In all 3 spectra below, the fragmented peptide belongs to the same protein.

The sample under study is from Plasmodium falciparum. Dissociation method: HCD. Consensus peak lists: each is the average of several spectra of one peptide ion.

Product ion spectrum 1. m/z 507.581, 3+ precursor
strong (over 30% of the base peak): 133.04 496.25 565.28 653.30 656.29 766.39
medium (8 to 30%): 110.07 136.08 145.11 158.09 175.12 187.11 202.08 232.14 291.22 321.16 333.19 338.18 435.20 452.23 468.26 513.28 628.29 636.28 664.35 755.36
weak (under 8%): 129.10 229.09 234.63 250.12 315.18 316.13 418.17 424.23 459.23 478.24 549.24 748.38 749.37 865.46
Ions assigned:
* 175.12 = y(1) +R
* 338.18 = y(2) +Y
* 452.23 = y(3) +N
* 653.30 = y(5) +SN
* 766.39 = y(6) +L
* 865.46 = y(7) +V
* 232.14 = b(1) +(itraq4)-S
* 333.19 = b(2) +T
* 496.25 = b(3) +Y
* 656.29 = b(4) +C(cam)
* 755.36 = b(5) +V
* 158.09 = y(1)-NH3
* 321.16 = y(2)-NH3
* 435.20 = y(3)-NH3
* 549.24 = y(4)-NH3
* 636.28 = y(5)-NH3
* 748.38 = y(6)-H2O
* 749.37 = y(6)-NH3
* 315.18 = b(2)-H2O
* 478.24 = b(3)-H2O
* 468.26 = a(3)
* 628.29 = a(4)
* 202.08 = internal SN
* 229.09 = internal NN
* 316.13 = internal SNN
* 133.04 = immonium C(cam)
* 136.08 = immonium Y
* 145.11 = tag ion
First choice: (itraq4)-STYC(cam)VLSNNYR (high, 99%)

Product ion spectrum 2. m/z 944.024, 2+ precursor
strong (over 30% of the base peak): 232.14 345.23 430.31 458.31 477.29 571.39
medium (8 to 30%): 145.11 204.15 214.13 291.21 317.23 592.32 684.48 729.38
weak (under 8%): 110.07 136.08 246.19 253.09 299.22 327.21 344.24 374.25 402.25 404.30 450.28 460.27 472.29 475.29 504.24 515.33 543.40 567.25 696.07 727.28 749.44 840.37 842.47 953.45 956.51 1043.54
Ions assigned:
* 291.21 = y(1) +K(itraq4)
* 477.29 = y(2) +W
* 592.32 = y(3) +D
* 729.38 = y(4) +H
* 842.47 = y(5) +L
* 956.51 = y(6) +N
* 1043.54 = y(7) +S
* 232.14 = b(1) +(itraq4)-S
* 345.23 = b(2) +I
* 458.31 = b(3) +I
* 571.39 = b(4) +L
* 684.48 = b(5) +L
* 460.27 = y(2)-NH3
* 327.21 = b(2)-H2O
* 204.15 = a(1)
* 317.23 = a(2)
* 430.31 = a(3)
* 543.40 = a(4)
* 253.09 = internal HD
* 110.07 = immonium H
* 145.11 = tag ion
First choice: (itraq4)-SIILLC(cam)SNLHDWK(itraq4) (high, 99%)

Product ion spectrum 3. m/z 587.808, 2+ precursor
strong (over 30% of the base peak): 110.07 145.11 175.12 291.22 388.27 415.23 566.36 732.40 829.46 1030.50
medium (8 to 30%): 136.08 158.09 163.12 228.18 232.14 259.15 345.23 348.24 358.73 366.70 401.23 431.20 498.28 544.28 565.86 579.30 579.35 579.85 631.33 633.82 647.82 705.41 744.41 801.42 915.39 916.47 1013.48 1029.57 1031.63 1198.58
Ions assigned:
* 175.12 = y(1) +R
* 631.33 = y(5)
* 744.41 = y(6) +I
* 916.47 = y(8) +GD
* 259.15 = b(1) +(itraq4)-N
* 431.20 = b(3) +GD
* 544.28 = b(4) +I
* 158.09 = y(1)-NH3
* 579.30 = prec-NH3²⁺
* 110.07 = immonium H
* 136.08 = immonium Y
* 145.11 = tag ion
First choice: (itraq4)-NGDIVYGHR (high, 99%)

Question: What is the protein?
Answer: Merozoite surface protein P92 (PF92, Q8ID66).

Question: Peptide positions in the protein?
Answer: NGDIVYGHR (43-51), SIILLCSNLHDWK (245-257), STYCVLSNNYR (464-474).

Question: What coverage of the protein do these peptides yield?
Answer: The peptides cover 33 of the 796 residues, i.e. 4%.